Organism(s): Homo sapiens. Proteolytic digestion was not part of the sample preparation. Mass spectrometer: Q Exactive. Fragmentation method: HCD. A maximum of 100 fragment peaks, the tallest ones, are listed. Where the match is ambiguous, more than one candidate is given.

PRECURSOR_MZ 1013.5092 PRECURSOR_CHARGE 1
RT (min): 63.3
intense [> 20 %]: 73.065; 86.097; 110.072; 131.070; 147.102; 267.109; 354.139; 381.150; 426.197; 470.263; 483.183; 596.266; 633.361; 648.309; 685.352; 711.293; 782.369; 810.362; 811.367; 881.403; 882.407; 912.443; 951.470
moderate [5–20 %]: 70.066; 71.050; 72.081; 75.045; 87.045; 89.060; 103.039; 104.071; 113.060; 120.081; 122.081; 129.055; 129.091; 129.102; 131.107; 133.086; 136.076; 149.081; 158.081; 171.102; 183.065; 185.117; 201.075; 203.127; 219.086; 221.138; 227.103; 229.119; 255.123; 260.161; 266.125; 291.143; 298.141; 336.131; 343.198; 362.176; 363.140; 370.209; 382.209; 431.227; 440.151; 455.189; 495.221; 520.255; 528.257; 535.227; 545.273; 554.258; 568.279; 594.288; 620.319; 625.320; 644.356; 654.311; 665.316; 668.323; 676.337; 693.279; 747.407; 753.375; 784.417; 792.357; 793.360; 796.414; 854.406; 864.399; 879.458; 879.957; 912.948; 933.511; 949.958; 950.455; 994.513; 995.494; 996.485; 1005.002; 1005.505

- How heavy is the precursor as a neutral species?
  1012.502 Da, the result of (m/z minus 1.00728) times 1.

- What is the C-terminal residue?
  L/I, leucine or isoleucine.

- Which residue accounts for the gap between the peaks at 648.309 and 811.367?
  For a gap of 163.058, the match is tyrosine (Y), with residue mass 163.063.

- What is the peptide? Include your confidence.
  - HENPGLYAL 99%

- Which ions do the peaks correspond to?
  70.07 [immonium P], 86.10 [immonium L/I], 110.07 [immonium H], 136.08 [immonium Y], 267.11 [b2], 381.15 [b3], 382.21 [int. NPGL], 431.23 [int. PGLY], 535.23 [b5], 620.32 [a6], 633.36 [y6], 648.31 [b6], 747.41 [y7], 793.36 [b7-H2O], 811.37 [b7], 864.40 [b8-H2O], 882.41 [b8], 995.49 [p-H2O], 996.49 [p-NH3]

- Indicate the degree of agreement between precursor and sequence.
  From the calculated m/z, 1013.5051, an error of +4.1 ppm follows.